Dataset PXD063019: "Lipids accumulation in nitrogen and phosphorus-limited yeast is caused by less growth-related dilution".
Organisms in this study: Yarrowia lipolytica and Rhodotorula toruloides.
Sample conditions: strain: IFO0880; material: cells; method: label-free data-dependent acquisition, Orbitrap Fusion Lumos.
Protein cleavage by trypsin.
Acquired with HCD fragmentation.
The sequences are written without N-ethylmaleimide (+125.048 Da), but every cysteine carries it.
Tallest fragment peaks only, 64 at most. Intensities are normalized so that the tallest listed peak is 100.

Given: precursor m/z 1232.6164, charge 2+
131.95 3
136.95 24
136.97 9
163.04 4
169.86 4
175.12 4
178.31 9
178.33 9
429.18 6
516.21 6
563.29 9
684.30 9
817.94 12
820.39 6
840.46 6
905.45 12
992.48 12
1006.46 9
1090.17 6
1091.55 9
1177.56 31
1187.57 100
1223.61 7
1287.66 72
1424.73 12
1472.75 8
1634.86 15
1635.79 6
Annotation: [(175.12, "y1"), (905.45, "y8"), (992.48, "y9"), (1091.55, "y10"), (1287.66, "y12"), (1424.73, "y13"), (1634.86, "y15"), (817.94, "y15²⁺"), (429.18, "b3"), (516.21, "b4"), (1177.56, "b10"), (1472.75, "b13"), (684.30, "b6-H2O"), (1223.61, "precursor-H2O²⁺")]
Peptide: CSISSVQPLHPVVSPAGNVYER
Probability: 0.90
Alternatives: none
Share of listed intensity explained: 51%; Bond coverage: 9 of 21; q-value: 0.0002; Observed mass: 2463.218 Da; Order taken from the database: C1-I3, S5-Q7, P8-L9, P11-V12, P15-E21